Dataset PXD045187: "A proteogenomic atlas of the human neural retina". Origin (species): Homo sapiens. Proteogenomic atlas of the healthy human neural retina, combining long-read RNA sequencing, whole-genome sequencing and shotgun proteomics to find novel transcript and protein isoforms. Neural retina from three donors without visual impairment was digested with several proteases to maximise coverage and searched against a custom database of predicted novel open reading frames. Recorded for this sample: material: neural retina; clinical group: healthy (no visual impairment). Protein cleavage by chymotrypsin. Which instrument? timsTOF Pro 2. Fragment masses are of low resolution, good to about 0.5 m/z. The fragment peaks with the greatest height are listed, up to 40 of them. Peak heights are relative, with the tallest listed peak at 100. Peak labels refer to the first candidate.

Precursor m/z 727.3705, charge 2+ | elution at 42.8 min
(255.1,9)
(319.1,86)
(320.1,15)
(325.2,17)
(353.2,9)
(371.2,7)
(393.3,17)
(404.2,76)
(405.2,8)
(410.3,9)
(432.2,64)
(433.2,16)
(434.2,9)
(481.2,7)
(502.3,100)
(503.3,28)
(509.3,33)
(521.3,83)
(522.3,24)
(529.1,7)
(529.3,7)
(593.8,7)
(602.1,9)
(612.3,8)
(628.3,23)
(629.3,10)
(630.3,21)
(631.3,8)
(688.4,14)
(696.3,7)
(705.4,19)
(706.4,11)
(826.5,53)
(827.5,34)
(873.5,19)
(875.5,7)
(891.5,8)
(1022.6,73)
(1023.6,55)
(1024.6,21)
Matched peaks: 319.1 b2 | 404.2 a3 | 405.2 y3 | 432.2 b3 | 433.2 b3+i | 502.3 y4 | 503.3 y4+i | 529.1 b4 | 612.3 y5-H2O | 628.3 b5 | 629.3 b5+i | 630.3 y5 | 631.3 y5+i | 826.5 y7 | 827.5 y7+i | 1022.6 y9 | 1023.6 y9+i
Candidate peptides:
* [Acetyl]-M[Oxidation]EIPVPVQPSWL	confident, 99%
Mods: acetylation on the N-terminus and oxidation on M1; Formula: C68H104N14O19S; Monoisotopic mass: 1452.7323 Da; Precursor error: -4.0 ppm; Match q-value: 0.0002; Source protein: Heat shock protein beta-6 (HSPB6, O14558); Protein's organism: Homo sapiens; Stretches of unproven order: M1-E2, P6-V7, S10-L12